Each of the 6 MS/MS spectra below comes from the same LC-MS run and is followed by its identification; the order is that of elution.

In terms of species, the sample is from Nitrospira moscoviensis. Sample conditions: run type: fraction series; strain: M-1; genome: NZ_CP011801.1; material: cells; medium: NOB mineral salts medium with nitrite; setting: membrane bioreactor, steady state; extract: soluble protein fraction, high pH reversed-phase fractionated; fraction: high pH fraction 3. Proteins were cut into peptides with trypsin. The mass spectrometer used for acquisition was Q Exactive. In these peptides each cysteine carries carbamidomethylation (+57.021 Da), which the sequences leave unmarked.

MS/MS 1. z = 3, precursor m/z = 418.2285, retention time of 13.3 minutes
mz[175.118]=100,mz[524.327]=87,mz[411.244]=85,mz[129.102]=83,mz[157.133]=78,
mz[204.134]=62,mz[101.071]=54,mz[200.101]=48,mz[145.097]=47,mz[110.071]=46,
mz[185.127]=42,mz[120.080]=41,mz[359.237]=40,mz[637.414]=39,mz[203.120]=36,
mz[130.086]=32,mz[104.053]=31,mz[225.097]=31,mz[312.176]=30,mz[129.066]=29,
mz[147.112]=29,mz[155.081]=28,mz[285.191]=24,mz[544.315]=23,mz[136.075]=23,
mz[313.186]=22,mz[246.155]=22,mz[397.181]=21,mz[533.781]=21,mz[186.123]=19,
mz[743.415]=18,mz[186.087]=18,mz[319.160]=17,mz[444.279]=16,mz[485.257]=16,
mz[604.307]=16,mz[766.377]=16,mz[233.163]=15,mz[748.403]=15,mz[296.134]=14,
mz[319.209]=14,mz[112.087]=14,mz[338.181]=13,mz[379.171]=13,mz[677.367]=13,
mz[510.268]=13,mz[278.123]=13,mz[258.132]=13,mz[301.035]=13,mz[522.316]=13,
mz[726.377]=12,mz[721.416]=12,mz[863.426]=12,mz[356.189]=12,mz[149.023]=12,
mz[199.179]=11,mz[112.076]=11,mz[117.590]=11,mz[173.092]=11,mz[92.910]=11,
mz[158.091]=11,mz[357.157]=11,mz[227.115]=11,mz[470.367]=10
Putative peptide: TASHIAQGQIAR, probability 99%
PTMs: none; Chemical formula: C52H89N19O17; Error: -3.8 ppm; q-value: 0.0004; Source protein: Protein TolQ (tolQ, A0A0K2GHI7); Residues: 112-123; Protein's organism: Nitrospira moscoviensis
Assignments:
mz[175.118]=100 <y1>,mz[524.327]=87 <unassigned>,mz[411.244]=85 <unassigned>,mz[129.102]=83 <unassigned>,mz[157.133]=78 <unassigned>,
mz[204.134]=62 <unassigned>,mz[101.071]=54 <imm Q>,mz[200.101]=48 <unassigned>,mz[145.097]=47 <a2>,mz[110.071]=46 <imm H>,
mz[185.127]=42 <unassigned>,mz[120.080]=41 <unassigned>,mz[359.237]=40 <y3>,mz[637.414]=39 <unassigned>,mz[203.120]=36 <unassigned>,
mz[130.086]=32 <unassigned>,mz[104.053]=31 <unassigned>,mz[225.097]=31 <unassigned>,mz[312.176]=30 <unassigned>,mz[129.066]=29 <unassigned>,
mz[147.112]=29 <unassigned>,mz[155.081]=28 <b2-H2O>,mz[285.191]=24 <unassigned>,mz[544.315]=23 <y5>,mz[136.075]=23 <unassigned>,
mz[313.186]=22 <unassigned>,mz[246.155]=22 <y2>,mz[397.181]=21 <b4>,mz[533.781]=21 <unassigned>,mz[186.123]=19 <unassigned>,
mz[743.415]=18 <y7>,mz[186.087]=18 <unassigned>,mz[319.160]=17 <unassigned>,mz[444.279]=16 <unassigned>,mz[485.257]=16 <unassigned>,
mz[604.307]=16 <unassigned>,mz[766.377]=16 <b8>,mz[233.163]=15 <unassigned>,mz[748.403]=15 <unassigned>,mz[296.134]=14 <internal-ASH>,
mz[319.209]=14 <unassigned>,mz[112.087]=14 <imm R-NH3>,mz[338.181]=13 <internal-SHI>,mz[379.171]=13 <b4-H2O>,mz[677.367]=13 <unassigned>,
mz[510.268]=13 <b5>,mz[278.123]=13 <internal-ASH-H2O>,mz[258.132]=13 <unassigned>,mz[301.035]=13 <unassigned>,mz[522.316]=13 <unassigned>,
mz[726.377]=12 <y7-NH3>,mz[721.416]=12 <unassigned>,mz[863.426]=12 <unassigned>,mz[356.189]=12 <unassigned>,mz[149.023]=12 <unassigned>,
mz[199.179]=11 <unassigned>,mz[112.076]=11 <unassigned>,mz[117.590]=11 <unassigned>,mz[173.092]=11 <b2>,mz[92.910]=11 <unassigned>,
mz[158.091]=11 <y1-NH3>,mz[357.157]=11 <unassigned>,mz[227.115]=11 <unassigned>,mz[470.367]=10 <unassigned>
Further peaks fit a co-eluting peptide: AGALLVHR (2+), giving 129.066 b2; 200.101 b3; 312.176 y2; 313.186 b4; 411.244 y3; 524.327 y4; 637.414 y5

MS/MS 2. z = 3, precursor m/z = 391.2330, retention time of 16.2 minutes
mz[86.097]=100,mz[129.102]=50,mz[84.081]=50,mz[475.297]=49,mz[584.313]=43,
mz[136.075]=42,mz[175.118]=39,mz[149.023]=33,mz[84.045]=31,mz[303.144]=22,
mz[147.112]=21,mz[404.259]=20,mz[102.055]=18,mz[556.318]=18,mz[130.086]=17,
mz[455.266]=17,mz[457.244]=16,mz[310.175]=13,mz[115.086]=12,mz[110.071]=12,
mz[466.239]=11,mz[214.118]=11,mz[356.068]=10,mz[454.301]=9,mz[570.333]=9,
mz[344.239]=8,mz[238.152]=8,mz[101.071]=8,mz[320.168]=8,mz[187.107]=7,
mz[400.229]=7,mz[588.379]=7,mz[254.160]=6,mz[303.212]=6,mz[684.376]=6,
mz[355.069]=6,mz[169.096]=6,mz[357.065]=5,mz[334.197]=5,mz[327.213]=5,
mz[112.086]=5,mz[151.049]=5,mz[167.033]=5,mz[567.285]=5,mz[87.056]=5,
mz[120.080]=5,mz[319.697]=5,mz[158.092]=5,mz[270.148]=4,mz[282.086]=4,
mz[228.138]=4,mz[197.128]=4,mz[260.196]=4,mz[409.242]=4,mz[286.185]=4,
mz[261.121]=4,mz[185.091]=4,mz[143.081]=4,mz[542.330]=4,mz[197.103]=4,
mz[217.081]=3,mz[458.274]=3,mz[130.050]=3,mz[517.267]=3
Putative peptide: GRLQEIATKR, probability 99%
PTMs: none; Chemical formula: C49H90N18O15; Error: -5.2 ppm; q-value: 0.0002; Source protein: DUF5069 domain-containing protein (NITMOv2_3723, A0A0K2GGM7); Residues: 111-120; Protein's organism: Nitrospira moscoviensis
Assignments:
mz[86.097]=100 <imm L/I>,mz[129.102]=50 <unassigned>,mz[84.081]=50 <imm K-NH3>,mz[475.297]=49 <y4>,mz[584.313]=43 <b5>,
mz[136.075]=42 <unassigned>,mz[175.118]=39 <y1>,mz[149.023]=33 <unassigned>,mz[84.045]=31 <imm E-H2O>,mz[303.144]=22 <unassigned>,
mz[147.112]=21 <unassigned>,mz[404.259]=20 <y3>,mz[102.055]=18 <imm E>,mz[556.318]=18 <a5>,mz[130.086]=17 <unassigned>,
mz[455.266]=17 <b4>,mz[457.244]=16 <unassigned>,mz[310.175]=13 <unassigned>,mz[115.086]=12 <unassigned>,mz[110.071]=12 <unassigned>,
mz[466.239]=11 <unassigned>,mz[214.118]=11 <unassigned>,mz[356.068]=10 <unassigned>,mz[454.301]=9 <unassigned>,mz[570.333]=9 <unassigned>,
mz[344.239]=8 <unassigned>,mz[238.152]=8 <y4++>,mz[101.071]=8 <imm Q>,mz[320.168]=8 <unassigned>,mz[187.107]=7 <unassigned>,
mz[400.229]=7 <unassigned>,mz[588.379]=7 <y5>,mz[254.160]=6 <unassigned>,mz[303.212]=6 <y2>,mz[684.376]=6 <unassigned>,
mz[355.069]=6 <unassigned>,mz[169.096]=6 <unassigned>,mz[357.065]=5 <unassigned>,mz[334.197]=5 <unassigned>,mz[327.213]=5 <b3>,
mz[112.086]=5 <imm R-NH3>,mz[151.049]=5 <unassigned>,mz[167.033]=5 <unassigned>,mz[567.285]=5 <b5-NH3>,mz[87.056]=5 <unassigned>,
mz[120.080]=5 <unassigned>,mz[319.697]=5 <unassigned>,mz[158.092]=5 <y1-NH3>,mz[270.148]=4 <unassigned>,mz[282.086]=4 <unassigned>,
mz[228.138]=4 <b4++>,mz[197.128]=4 <unassigned>,mz[260.196]=4 <unassigned>,mz[409.242]=4 <unassigned>,mz[286.185]=4 <y2-NH3>,
mz[261.121]=4 <unassigned>,mz[185.091]=4 <unassigned>,mz[143.081]=4 <unassigned>,mz[542.330]=4 <unassigned>,mz[197.103]=4 <b2-NH3>,
mz[217.081]=3 <unassigned>,mz[458.274]=3 <y4-NH3>,mz[130.050]=3 <unassigned>,mz[517.267]=3 <unassigned>

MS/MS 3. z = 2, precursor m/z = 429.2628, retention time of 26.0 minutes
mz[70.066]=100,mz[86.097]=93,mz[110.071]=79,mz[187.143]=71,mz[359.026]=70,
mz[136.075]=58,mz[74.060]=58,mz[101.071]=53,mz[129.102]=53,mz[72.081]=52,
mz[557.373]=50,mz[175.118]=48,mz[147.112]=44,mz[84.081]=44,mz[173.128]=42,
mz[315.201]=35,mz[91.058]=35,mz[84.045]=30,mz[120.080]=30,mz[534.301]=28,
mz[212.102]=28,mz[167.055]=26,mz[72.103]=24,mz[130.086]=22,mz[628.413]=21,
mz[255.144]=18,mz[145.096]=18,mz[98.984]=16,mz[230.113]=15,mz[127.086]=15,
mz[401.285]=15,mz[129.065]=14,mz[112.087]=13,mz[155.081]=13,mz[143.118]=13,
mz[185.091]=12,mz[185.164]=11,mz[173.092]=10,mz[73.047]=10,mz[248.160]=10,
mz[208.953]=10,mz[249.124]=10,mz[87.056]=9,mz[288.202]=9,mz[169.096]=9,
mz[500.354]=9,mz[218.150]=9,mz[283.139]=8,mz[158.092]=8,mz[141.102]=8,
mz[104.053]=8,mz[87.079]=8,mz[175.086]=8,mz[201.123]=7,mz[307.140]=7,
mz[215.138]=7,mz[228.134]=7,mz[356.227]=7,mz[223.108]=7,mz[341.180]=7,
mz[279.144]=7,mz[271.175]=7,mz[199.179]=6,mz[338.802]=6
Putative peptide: GATAGVLIR, probability 99%
PTMs: none; Chemical formula: C37H68N12O11; Error: -2.3 ppm; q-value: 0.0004; Source protein: P-type copper-exporting ATPase (actP, A0A0K2GE73); Residues: 561-569; Protein's organism: Nitrospira moscoviensis
Assignments:
mz[70.066]=100 <unassigned>,mz[86.097]=93 <imm L/I>,mz[110.071]=79 <unassigned>,mz[187.143]=71 <unassigned>,mz[359.026]=70 <unassigned>,
mz[136.075]=58 <unassigned>,mz[74.060]=58 <imm T>,mz[101.071]=53 <a2>,mz[129.102]=53 <unassigned>,mz[72.081]=52 <imm V>,
mz[557.373]=50 <y5>,mz[175.118]=48 <y1>,mz[147.112]=44 <unassigned>,mz[84.081]=44 <unassigned>,mz[173.128]=42 <unassigned>,
mz[315.201]=35 <unassigned>,mz[91.058]=35 <unassigned>,mz[84.045]=30 <unassigned>,mz[120.080]=30 <unassigned>,mz[534.301]=28 <unassigned>,
mz[212.102]=28 <b3-H2O>,mz[167.055]=26 <unassigned>,mz[72.103]=24 <unassigned>,mz[130.086]=22 <unassigned>,mz[628.413]=21 <y6>,
mz[255.144]=18 <unassigned>,mz[145.096]=18 <unassigned>,mz[98.984]=16 <unassigned>,mz[230.113]=15 <b3>,mz[127.086]=15 <unassigned>,
mz[401.285]=15 <y3>,mz[129.065]=14 <b2>,mz[112.087]=13 <imm R-NH3>,mz[155.081]=13 <unassigned>,mz[143.118]=13 <unassigned>,
mz[185.091]=12 <unassigned>,mz[185.164]=11 <unassigned>,mz[173.092]=10 <unassigned>,mz[73.047]=10 <unassigned>,mz[248.160]=10 <unassigned>,
mz[208.953]=10 <unassigned>,mz[249.124]=10 <unassigned>,mz[87.056]=9 <unassigned>,mz[288.202]=9 <y2>,mz[169.096]=9 <unassigned>,
mz[500.354]=9 <y4>,mz[218.150]=9 <unassigned>,mz[283.139]=8 <b4-H2O>,mz[158.092]=8 <y1-NH3>,mz[141.102]=8 <unassigned>,
mz[104.053]=8 <unassigned>,mz[87.079]=8 <unassigned>,mz[175.086]=8 <unassigned>,mz[201.123]=7 <unassigned>,mz[307.140]=7 <unassigned>,
mz[215.138]=7 <unassigned>,mz[228.134]=7 <internal-AGV>,mz[356.227]=7 <y7-H2O++>,mz[223.108]=7 <unassigned>,mz[341.180]=7 <unassigned>,
mz[279.144]=7 <unassigned>,mz[271.175]=7 <y2-NH3>,mz[199.179]=6 <unassigned>,mz[338.802]=6 <unassigned>

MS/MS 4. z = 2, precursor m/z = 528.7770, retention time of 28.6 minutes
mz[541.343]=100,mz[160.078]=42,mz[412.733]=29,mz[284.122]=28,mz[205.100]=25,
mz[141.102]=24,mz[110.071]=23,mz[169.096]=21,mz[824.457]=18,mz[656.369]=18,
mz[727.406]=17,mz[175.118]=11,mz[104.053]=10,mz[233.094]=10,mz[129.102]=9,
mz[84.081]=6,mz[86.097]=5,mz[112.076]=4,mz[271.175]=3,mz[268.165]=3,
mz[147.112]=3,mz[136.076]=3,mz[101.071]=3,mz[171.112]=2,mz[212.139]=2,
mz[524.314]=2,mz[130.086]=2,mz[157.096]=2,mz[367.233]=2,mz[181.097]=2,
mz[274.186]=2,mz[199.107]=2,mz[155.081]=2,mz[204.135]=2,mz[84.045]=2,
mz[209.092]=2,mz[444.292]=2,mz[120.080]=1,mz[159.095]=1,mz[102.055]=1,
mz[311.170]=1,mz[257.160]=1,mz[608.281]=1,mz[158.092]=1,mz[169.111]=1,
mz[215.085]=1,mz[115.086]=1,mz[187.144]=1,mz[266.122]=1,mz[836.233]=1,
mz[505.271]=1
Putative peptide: MTPADPAVVR, probability 99%
PTMs: none; Chemical formula: C45H77N13O14S; Error: -3.7 ppm; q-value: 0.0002; Source protein: DUF86 domain-containing protein (NITMOv2_2742, A0A0K2GEW4); Residues: 1-10; Protein's organism: Nitrospira moscoviensis
Assignments:
mz[541.343]=100 <y5>,mz[160.078]=42 <unassigned>,mz[412.733]=29 <y8++>,mz[284.122]=28 <internal-PAD>,mz[205.100]=25 <a2>,
mz[141.102]=24 <internal-PA-CO>,mz[110.071]=23 <unassigned>,mz[169.096]=21 <internal-PA>,mz[824.457]=18 <y8>,mz[656.369]=18 <y6>,
mz[727.406]=17 <y7>,mz[175.118]=11 <y1>,mz[104.053]=10 <imm M>,mz[233.094]=10 <b2>,mz[129.102]=9 <unassigned>,
mz[84.081]=6 <unassigned>,mz[86.097]=5 <unassigned>,mz[112.076]=4 <unassigned>,mz[271.175]=3 <y5++>,mz[268.165]=3 <internal-PAV>,
mz[147.112]=3 <unassigned>,mz[136.076]=3 <unassigned>,mz[101.071]=3 <unassigned>,mz[171.112]=2 <internal-AV>,mz[212.139]=2 <unassigned>,
mz[524.314]=2 <y5-NH3>,mz[130.086]=2 <unassigned>,mz[157.096]=2 <unassigned>,mz[367.233]=2 <internal-PAVV>,mz[181.097]=2 <internal-TP-H2O>,
mz[274.186]=2 <y2>,mz[199.107]=2 <internal-TP>,mz[155.081]=2 <unassigned>,mz[204.135]=2 <unassigned>,mz[84.045]=2 <unassigned>,
mz[209.092]=2 <unassigned>,mz[444.292]=2 <y4>,mz[120.080]=1 <unassigned>,mz[159.095]=1 <unassigned>,mz[102.055]=1 <unassigned>,
mz[311.170]=1 <unassigned>,mz[257.160]=1 <y2-NH3>,mz[608.281]=1 <unassigned>,mz[158.092]=1 <y1-NH3>,mz[169.111]=1 <unassigned>,
mz[215.085]=1 <b2-H2O>,mz[115.086]=1 <unassigned>,mz[187.144]=1 <unassigned>,mz[266.122]=1 <unassigned>,mz[836.233]=1 <unassigned>,
mz[505.271]=1 <unassigned>

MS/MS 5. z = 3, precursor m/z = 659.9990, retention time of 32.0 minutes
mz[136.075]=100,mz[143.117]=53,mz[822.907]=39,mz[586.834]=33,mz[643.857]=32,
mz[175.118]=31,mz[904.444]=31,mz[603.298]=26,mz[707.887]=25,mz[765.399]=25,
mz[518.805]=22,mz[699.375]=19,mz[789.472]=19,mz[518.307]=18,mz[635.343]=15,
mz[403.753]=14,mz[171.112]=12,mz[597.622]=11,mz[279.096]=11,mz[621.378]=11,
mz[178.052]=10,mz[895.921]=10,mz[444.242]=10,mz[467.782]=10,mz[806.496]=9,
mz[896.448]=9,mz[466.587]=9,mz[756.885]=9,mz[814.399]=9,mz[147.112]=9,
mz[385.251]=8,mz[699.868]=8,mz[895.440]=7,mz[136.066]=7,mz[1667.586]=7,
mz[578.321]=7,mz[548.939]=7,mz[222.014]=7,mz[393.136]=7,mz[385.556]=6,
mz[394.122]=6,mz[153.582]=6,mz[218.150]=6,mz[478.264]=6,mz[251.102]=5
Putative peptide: GLYDDQNHTQPAPRPLR, probability 99%
PTMs: none; Chemical formula: C85H132N28O27; Error: -3.3 ppm; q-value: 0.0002; Source protein: Uncharacterized protein (NITMOv2_3356, A0A0K2GFL3); Residues: 212-228; Protein's organism: Nitrospira moscoviensis
Assignments:
mz[136.075]=100 <imm Y>,mz[143.117]=53 <a2>,mz[822.907]=39 <y14++>,mz[586.834]=33 <y10++>,mz[643.857]=32 <y11++>,
mz[175.118]=31 <y1>,mz[904.444]=31 <y15++>,mz[603.298]=26 <y15+++>,mz[707.887]=25 <y12++>,mz[765.399]=25 <y13++>,
mz[518.805]=22 <y9++ 13C>,mz[699.375]=19 <y12-NH3++>,mz[789.472]=19 <y7-NH3>,mz[518.307]=18 <y9++>,mz[635.343]=15 <y11-NH3++>,
mz[403.753]=14 <y7++>,mz[171.112]=12 <b2>,mz[597.622]=11 <unassigned>,mz[279.096]=11 <internal-YD>,mz[621.378]=11 <y5-NH3>,
mz[178.052]=10 <unassigned>,mz[895.921]=10 <y15-NH3++>,mz[444.242]=10 <unassigned>,mz[467.782]=10 <y8++>,mz[806.496]=9 <y7>,
mz[896.448]=9 <unassigned>,mz[466.587]=9 <unassigned>,mz[756.885]=9 <y13-NH3++>,mz[814.399]=9 <y14-NH3++>,mz[147.112]=9 <unassigned>,
mz[385.251]=8 <y3>,mz[699.868]=8 <unassigned>,mz[895.440]=7 <y15-H2O++>,mz[136.066]=7 <unassigned>,mz[1667.586]=7 <unassigned>,
mz[578.321]=7 <y10-NH3++>,mz[548.939]=7 <unassigned>,mz[222.014]=7 <unassigned>,mz[393.136]=7 <unassigned>,mz[385.556]=6 <unassigned>,
mz[394.122]=6 <internal-YDD>,mz[153.582]=6 <unassigned>,mz[218.150]=6 <unassigned>,mz[478.264]=6 <unassigned>,mz[251.102]=5 <internal-YD-CO>

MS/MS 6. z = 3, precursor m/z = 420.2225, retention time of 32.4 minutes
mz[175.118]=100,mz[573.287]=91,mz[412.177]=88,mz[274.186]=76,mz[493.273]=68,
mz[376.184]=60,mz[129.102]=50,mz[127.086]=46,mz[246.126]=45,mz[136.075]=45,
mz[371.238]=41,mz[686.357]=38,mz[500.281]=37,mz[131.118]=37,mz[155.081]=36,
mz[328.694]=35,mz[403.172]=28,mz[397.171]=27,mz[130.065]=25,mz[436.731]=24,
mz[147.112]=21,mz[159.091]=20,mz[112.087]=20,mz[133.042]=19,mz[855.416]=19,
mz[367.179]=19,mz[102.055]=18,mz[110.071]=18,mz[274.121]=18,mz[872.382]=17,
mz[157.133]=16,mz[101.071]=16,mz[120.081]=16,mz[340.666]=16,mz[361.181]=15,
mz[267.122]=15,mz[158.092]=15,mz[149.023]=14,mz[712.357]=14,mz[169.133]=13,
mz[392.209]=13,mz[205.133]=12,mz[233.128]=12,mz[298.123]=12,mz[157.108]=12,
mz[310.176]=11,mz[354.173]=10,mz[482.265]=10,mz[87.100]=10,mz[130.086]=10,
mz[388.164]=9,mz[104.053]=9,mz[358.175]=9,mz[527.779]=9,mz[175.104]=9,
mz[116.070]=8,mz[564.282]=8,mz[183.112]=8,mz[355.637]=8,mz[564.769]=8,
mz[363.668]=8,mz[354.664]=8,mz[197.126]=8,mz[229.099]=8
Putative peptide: ICLTDRPEVR, probability 99%
PTMs: only the fixed ones; Chemical formula: C52H91N17O17S; Error: -3.4 ppm; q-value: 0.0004; Source protein: DNA polymerase III subunit alpha (dnaE, A0A0K2GC83); Residues: 1080-1089; Protein's organism: Nitrospira moscoviensis
Assignments:
mz[175.118]=100 <y1>,mz[573.287]=91 <y9++>,mz[412.177]=88 <unassigned>,mz[274.186]=76 <y2>,mz[493.273]=68 <y8++>,
mz[376.184]=60 <unassigned>,mz[129.102]=50 <unassigned>,mz[127.086]=46 <unassigned>,mz[246.126]=45 <a2>,mz[136.075]=45 <unassigned>,
mz[371.238]=41 <unassigned>,mz[686.357]=38 <unassigned>,mz[500.281]=37 <y4>,mz[131.118]=37 <unassigned>,mz[155.081]=36 <unassigned>,
mz[328.694]=35 <y5++>,mz[403.172]=28 <unassigned>,mz[397.171]=27 <unassigned>,mz[130.065]=25 <unassigned>,mz[436.731]=24 <y7++>,
mz[147.112]=21 <unassigned>,mz[159.091]=20 <unassigned>,mz[112.087]=20 <imm R-NH3>,mz[133.042]=19 <imm C(cam)>,mz[855.416]=19 <unassigned>,
mz[367.179]=19 <unassigned>,mz[102.055]=18 <imm E>,mz[110.071]=18 <unassigned>,mz[274.121]=18 <b2>,mz[872.382]=17 <unassigned>,
mz[157.133]=16 <unassigned>,mz[101.071]=16 <unassigned>,mz[120.081]=16 <unassigned>,mz[340.666]=16 <unassigned>,mz[361.181]=15 <unassigned>,
mz[267.122]=15 <unassigned>,mz[158.092]=15 <y1-NH3>,mz[149.023]=14 <unassigned>,mz[712.357]=14 <unassigned>,mz[169.133]=13 <unassigned>,
mz[392.209]=13 <unassigned>,mz[205.133]=12 <unassigned>,mz[233.128]=12 <unassigned>,mz[298.123]=12 <unassigned>,mz[157.108]=12 <y1-H2O>,
mz[310.176]=11 <unassigned>,mz[354.173]=10 <unassigned>,mz[482.265]=10 <y4-H2O>,mz[87.100]=10 <unassigned>,mz[130.086]=10 <unassigned>,
mz[388.164]=9 <unassigned>,mz[104.053]=9 <unassigned>,mz[358.175]=9 <unassigned>,mz[527.779]=9 <unassigned>,mz[175.104]=9 <unassigned>,
mz[116.070]=8 <unassigned>,mz[564.282]=8 <y9-H2O++>,mz[183.112]=8 <unassigned>,mz[355.637]=8 <unassigned>,mz[564.769]=8 <y9-NH3++>,
mz[363.668]=8 <unassigned>,mz[354.664]=8 <unassigned>,mz[197.126]=8 <unassigned>,mz[229.099]=8 <unassigned>